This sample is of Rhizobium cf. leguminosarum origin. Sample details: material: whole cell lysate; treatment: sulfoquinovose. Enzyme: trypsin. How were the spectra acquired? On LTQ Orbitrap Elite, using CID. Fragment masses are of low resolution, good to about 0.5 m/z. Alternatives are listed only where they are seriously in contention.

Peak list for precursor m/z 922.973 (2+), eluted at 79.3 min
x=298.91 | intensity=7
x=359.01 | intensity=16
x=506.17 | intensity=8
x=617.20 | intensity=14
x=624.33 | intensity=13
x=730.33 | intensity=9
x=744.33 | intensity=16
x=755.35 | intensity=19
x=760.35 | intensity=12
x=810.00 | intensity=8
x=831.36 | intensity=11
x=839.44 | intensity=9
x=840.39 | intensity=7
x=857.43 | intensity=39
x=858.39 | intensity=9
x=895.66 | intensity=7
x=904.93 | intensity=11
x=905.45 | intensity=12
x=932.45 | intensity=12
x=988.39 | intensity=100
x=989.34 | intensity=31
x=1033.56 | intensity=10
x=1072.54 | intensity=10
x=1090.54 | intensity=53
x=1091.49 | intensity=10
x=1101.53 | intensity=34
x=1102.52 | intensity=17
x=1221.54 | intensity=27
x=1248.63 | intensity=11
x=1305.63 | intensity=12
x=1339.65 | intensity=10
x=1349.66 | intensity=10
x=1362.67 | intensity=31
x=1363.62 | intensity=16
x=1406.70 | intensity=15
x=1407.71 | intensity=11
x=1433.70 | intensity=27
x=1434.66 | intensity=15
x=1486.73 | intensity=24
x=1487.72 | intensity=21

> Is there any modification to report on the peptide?
No, there is none to report.

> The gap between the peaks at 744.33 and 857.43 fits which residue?
That is a gap of 113.10, so it matches leucine or isoleucine (L/I) (residue mass 113.08).

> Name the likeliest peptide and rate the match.
VQAIAGGFLPEGGAAFPDK
Certainty: fairly confident, 90%
Next best: n/a

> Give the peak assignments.
y3	359.01
y4	506.17
b8	744.33
b9-H2O	839.44
b9	857.43
b9 isotope	858.39
y10	988.39
y10 isotope	989.34
y11	1101.53
y11 isotope	1102.52
y12	1248.63
y13	1305.63
b15	1339.65
y14	1362.67
y14 isotope	1363.62
y15	1433.70
y15 isotope	1434.66
b16	1486.73
b16 isotope	1487.72